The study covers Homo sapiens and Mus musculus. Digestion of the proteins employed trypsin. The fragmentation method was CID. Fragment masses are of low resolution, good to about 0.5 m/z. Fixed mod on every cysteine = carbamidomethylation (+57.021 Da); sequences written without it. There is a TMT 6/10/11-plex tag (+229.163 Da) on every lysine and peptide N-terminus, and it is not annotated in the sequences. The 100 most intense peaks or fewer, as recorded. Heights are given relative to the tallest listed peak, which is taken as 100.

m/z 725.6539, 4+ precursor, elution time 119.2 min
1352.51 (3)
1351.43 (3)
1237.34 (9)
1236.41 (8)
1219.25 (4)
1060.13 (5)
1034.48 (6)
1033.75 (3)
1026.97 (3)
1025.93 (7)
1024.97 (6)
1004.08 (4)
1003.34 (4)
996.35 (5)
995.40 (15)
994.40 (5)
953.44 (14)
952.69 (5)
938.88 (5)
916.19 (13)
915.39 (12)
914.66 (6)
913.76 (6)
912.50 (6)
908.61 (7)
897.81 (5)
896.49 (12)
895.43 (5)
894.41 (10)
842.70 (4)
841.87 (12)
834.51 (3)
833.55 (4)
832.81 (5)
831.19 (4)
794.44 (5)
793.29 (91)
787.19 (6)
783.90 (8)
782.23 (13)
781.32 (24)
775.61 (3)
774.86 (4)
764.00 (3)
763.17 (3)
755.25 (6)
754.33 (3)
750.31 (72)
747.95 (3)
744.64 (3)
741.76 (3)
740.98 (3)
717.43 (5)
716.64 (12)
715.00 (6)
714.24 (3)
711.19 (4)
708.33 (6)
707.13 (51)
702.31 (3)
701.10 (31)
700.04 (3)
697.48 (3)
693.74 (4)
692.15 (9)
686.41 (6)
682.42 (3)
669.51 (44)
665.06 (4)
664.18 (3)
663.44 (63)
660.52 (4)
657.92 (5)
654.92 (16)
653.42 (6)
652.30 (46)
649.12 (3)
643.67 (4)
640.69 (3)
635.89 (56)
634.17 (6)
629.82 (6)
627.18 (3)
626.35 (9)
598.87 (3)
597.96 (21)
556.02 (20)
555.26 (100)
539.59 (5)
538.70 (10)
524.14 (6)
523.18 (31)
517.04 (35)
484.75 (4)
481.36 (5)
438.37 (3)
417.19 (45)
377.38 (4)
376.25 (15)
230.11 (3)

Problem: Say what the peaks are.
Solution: 376.25 is y1, 523.18 is y2, 652.30 is y3, 781.32 is y4, 894.41 is y5, 995.40 is y6, 912.50 is y11^2, 833.55 is b3, 417.19 is b3^2, 538.70 is b5^2, 896.49 is b9^2, 597.96 is b9^3, 953.44 is b10^2, 635.89 is b10^3, 669.51 is b11^3, 1060.13 is b12^2, 707.13 is b12^3, 750.31 is b13^3, 793.29 is b14^3, 555.26 is b8^3 or y7^2, 377.38 is y1+i, 524.14 is y2+i, 653.42 is y3+i, 782.23 is y4+i, 895.43 is y5+i, 996.35 is y6+i

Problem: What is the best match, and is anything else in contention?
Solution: KMDQDKDDQITLEEFK [99%]

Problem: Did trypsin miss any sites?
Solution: After K1 and K6; 2 in total.

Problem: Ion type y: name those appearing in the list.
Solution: y1, y2, y3, y4, y5, y6 and y11.

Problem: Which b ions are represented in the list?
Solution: b3, b5, b9, b10, b11, b12, b13 and b14.